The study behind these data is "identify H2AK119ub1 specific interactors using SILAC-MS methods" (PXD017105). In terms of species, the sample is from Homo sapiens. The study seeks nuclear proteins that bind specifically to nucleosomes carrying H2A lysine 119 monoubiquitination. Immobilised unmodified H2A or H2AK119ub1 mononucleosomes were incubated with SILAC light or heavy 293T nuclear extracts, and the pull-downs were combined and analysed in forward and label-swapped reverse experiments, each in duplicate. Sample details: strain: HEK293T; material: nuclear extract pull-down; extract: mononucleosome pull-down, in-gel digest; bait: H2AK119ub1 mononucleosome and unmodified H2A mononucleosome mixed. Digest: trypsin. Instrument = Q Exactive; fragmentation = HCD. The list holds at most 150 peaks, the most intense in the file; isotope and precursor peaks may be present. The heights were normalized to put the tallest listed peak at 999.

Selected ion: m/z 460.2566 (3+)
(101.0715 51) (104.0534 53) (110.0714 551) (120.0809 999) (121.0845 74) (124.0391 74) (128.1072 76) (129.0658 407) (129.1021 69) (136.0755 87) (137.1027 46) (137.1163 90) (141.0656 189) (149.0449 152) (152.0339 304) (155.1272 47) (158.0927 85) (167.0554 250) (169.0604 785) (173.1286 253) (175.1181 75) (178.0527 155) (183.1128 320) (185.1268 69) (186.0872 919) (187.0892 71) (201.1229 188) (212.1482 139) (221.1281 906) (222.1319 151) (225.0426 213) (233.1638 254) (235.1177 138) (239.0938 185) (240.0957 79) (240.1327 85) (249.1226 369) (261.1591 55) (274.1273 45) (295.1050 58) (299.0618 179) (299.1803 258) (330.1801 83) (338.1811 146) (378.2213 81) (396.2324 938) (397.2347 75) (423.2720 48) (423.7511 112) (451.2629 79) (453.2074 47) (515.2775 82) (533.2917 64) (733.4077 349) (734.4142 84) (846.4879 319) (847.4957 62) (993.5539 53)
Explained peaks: 155.13 y(1) +K[Label:13C(6)15N(2)] | 212.15 y(2) +G | 299.18 y(3) +S | 396.23 y(4) +P | 533.29 y(5) +H | 733.41 y(7) +SI | 423.75 y(8)^2 +L | 993.55 y(9) +F | 186.09 b(2) +GQ | 137.12 y(1)-18 | 378.22 y(4)-18 | 515.28 y(5)-18 | 169.06 b(2)-17 | 158.09 a(2) | 173.13 internal VT-28 | 183.11 internal VT-18 | 201.12 internal VT | 221.13 internal TF-28 | 233.16 internal FL-28 | 235.12 internal HP | 249.12 internal TF | 261.16 internal FL | 338.18 internal SIH | 451.26 internal LSIH | 101.07 Q immonium | 110.07 H immonium | 120.08 F immonium | 121.08 F immonium+i | 187.09 b(2)+i | 222.13 internal TF-28+i | 397.23 y(4)+i | 734.41 y(7)+i
Best match: GQVTFLSIHPSGK[Label:13C(6)15N(2)]
ID confidence: very strong
Modifications: a heavy SILAC label on K13; Precursor mass error: -1.2 ppm; Matched intensity: 72%; Cleavages seen: 9 of 12; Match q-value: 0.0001; Source protein: p21-activated protein kinase-interacting protein 1 (PAK1IP1, Q9NWT1); Position in protein: 124-136; Precursor neutral mass: 1377.748 Da